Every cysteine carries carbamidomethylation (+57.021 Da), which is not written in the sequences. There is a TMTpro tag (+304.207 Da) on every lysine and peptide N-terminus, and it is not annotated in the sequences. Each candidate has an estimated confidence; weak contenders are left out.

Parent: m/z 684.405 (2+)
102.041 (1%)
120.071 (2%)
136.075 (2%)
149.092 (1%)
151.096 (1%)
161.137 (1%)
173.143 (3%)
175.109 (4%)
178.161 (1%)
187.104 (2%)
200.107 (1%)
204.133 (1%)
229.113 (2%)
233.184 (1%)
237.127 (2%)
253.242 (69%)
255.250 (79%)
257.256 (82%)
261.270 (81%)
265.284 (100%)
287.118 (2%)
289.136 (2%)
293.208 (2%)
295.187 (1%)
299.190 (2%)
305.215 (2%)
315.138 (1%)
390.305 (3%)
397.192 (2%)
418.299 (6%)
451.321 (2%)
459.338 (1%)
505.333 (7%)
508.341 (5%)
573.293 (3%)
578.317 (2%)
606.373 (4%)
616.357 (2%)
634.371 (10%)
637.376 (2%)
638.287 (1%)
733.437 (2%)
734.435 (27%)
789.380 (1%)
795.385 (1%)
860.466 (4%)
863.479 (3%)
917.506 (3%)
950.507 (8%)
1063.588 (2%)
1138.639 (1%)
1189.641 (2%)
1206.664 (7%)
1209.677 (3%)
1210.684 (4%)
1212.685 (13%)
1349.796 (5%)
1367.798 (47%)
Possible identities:
1. LSEPEGK | good, 90%
Formula: C48[13C]14H104N10[15N]4O19
Calculated mass: 1366.7953 Da
Share of listed intensity explained: 21%
Bonds covered: 6 of 6
Measured neutral mass: 1366.795 Da
Order not fixed by the main ion series: none
Peak labels: intact tag 305.215 | a1 390.305 | b1 418.299 | y1 451.321 | b2 505.333 | y2 508.341 | a3 606.373 | b3-H2O 616.357 | b3 634.371 | y3 637.376 | y4 734.435 | b5 860.466 | y5 863.479 | y6 950.507 | p 1367.798

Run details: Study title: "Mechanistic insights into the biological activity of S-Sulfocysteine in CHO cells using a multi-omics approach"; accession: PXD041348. The origin of the sample is Cricetulus griseus. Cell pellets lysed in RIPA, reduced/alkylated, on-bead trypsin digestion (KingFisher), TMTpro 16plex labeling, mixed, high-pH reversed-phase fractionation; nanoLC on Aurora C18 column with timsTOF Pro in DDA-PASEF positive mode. Sample conditions: run type: fraction series; strain: CHO-K1 GS; material: cells; extract: tryptic peptides, high pH reversed-phase fraction; fraction: fraction 2. Proteolysis was carried out with trypsin. Instrument | timsTOF Pro.